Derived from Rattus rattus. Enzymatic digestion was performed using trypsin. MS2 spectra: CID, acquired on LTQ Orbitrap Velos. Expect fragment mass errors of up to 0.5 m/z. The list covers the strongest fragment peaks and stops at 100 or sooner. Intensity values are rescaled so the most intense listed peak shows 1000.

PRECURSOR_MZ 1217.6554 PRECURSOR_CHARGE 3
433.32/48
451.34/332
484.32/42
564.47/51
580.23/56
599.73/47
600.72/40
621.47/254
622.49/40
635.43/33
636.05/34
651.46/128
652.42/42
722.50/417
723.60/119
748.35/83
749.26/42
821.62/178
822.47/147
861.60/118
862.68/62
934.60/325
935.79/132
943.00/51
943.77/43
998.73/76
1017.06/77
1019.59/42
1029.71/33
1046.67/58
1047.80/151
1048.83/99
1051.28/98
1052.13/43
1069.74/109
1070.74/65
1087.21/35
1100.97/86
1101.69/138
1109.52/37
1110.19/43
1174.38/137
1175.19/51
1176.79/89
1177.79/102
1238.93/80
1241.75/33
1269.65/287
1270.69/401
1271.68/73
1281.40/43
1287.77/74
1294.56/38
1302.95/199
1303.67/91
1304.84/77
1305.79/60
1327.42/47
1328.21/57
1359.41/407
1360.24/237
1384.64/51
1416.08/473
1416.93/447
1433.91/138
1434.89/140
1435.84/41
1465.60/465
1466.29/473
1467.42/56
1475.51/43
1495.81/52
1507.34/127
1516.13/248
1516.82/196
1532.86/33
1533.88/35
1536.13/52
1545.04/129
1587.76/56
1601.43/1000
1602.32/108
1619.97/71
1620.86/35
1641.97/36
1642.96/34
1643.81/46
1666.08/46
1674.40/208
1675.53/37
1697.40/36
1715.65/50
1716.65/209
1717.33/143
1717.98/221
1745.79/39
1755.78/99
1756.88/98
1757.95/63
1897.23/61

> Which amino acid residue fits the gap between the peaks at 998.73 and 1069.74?
Difference 71.01, in line with alanine (A) (residue mass 71.04).

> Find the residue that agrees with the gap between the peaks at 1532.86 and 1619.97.
The observed gap, 87.11, agrees with the residue mass of serine (S), 87.03.

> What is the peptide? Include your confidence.
1. [iTRAQ8plex]-QFAPIHAEAPEFIEM[Oxidation]SVEQEILVTGIK[iTRAQ8plex] 0.99

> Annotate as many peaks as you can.
- 451.34: y1+
- 564.47: y2+
- 580.23: b2+
- 621.47: y3+
- 622.49: y3+ iso1
- 635.43: b9++
- 651.46: b3+
- 652.42: b3+ iso1
- 722.50: y4+
- 723.60: y4+ iso1
- 748.35: b4+ or b11++
- 821.62: y5+
- 861.60: b5+
- 862.68: b5+ iso1
- 934.60: y6+
- 935.79: y6+ iso1
- 943.00: b14++
- 998.73: b6+
- 1029.71: y7-H2O+
- 1047.80: y7+
- 1048.83: y7+ iso1
- 1051.28: b16-H2O++
- 1069.74: b7+
- 1070.74: b7+ iso1
- 1100.97: b17-H2O++ or b17-NH3++
- 1109.52: b17++
- 1174.38: b18++
- 1176.79: y8+
- 1269.65: b9+
- 1287.77: y9-NH3+
- 1302.95: b20++
- 1327.42: y21++
- 1359.41: b21++
- 1416.08: b22++
- 1433.91: y10+
- 1434.89: y10+ iso1
- 1465.60: b23++
- 1495.81: b11+
- 1516.13: b24++
- 1532.86: y11+
- 1533.88: y11+ iso1
- 1619.97: y12+
- 1620.86: y12+ iso1
- 1755.78: b13+
- 1756.88: b13+ iso1